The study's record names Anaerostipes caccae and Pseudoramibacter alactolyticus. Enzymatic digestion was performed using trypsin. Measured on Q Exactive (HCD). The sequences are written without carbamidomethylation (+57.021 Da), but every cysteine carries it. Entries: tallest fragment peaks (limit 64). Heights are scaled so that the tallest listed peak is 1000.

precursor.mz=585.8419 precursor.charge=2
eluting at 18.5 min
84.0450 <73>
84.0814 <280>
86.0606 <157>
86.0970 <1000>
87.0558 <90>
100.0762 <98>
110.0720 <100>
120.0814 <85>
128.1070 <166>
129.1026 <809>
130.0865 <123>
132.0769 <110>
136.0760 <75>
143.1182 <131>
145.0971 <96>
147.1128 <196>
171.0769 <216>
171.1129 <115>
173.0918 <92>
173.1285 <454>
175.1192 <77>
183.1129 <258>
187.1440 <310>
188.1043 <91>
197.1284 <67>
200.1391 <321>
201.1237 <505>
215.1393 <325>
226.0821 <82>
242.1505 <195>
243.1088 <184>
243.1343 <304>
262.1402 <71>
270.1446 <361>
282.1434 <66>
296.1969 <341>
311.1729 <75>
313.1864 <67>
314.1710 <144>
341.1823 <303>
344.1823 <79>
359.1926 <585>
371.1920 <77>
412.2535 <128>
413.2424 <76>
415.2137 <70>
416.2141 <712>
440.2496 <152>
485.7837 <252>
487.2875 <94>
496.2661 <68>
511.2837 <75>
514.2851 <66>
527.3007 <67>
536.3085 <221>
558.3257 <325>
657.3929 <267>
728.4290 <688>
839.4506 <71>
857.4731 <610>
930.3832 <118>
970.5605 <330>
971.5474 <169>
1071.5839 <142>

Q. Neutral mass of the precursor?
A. M = (m/z − 1.00728) × 2 = 1169.669 Da.

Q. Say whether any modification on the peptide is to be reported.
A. No, nothing to report.

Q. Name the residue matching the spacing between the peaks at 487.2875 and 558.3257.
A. The step is 71.0382; alanine (A) has residue mass 71.0371 and matches it.

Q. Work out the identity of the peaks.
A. immonium L/I 86.10, y1-H2O 129.10, y7 728.43, y8 857.47, y3 359.19, b2 201.12, a2 173.13, b3-H2O 296.20, y9 970.56, y5 558.33, internal-TL 215.14, internal-AK 200.14, internal-TL-CO 187.14, internal-LE 243.13, y3-H2O 341.18, immonium K-NH3 84.08, y6 657.39, b2-H2O 183.11, y9++ 485.78, y10++ 536.31, y1 147.11, internal-AVA 242.15, internal-LEA 314.17, internal-AV-CO 143.12, y1-NH3 130.09, internal-AV 171.11, y4 487.29, internal-TLE 344.18, internal-EAVA 371.19, internal-LEAV 413.24, immonium E-H2O 84.05, y2 262.14, y10-H2O++ 527.30, internal-TL-H2O 197.13, b5 514.29

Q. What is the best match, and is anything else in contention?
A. {"VTLEAVAKPDK": "secure, 99%"}